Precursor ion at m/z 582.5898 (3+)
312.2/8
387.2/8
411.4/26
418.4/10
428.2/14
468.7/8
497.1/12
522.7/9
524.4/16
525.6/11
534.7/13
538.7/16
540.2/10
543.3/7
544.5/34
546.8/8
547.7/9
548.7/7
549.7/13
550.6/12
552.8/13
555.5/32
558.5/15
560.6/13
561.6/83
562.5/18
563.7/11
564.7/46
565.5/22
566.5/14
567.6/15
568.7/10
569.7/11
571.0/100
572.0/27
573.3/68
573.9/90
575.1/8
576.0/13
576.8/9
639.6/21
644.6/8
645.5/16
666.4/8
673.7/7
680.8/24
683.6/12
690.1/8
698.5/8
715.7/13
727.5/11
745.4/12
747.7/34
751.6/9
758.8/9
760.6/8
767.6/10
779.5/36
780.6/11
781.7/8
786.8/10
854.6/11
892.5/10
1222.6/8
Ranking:
#1 DHDM(+15.99)ETFSQDIVHR	0.99
Elemental formula: C72H108N22O27S; Precursor error: +0.0 ppm; Explained intensity: 20%; Bond coverage: 11 of 13; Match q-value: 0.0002; Organism: Selaginella moellendorffii; Observed mass: 1744.748 Da
Interpreted peaks:
* 312.2 = y2
* 411.4 = y3
* 524.4 = y4
* 639.6 = y5
* 767.6 = y6
* 854.6 = y7
* 428.2 = y7 2+
* 690.1 = y11 2+
* 747.7 = y12 2+
* 544.5 = y13 3+
* 745.4 = b6
* 892.5 = b7
* 1222.6 = b10
* 786.8 = b13 2+
* 576.8 = p-H2O 3+

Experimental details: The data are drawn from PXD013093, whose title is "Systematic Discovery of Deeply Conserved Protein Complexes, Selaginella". Origin (species): Selaginella moellendorffii. The sample: run type: fraction series; material: green tissue; extract: native protein extract, size exclusion chromatography; fraction: SEC fraction 05. The protein sample was treated with trypsin for digestion. The instrument was Orbitrap Fusion Lumos. The fragment scans are low resolution (about ±0.5 m/z).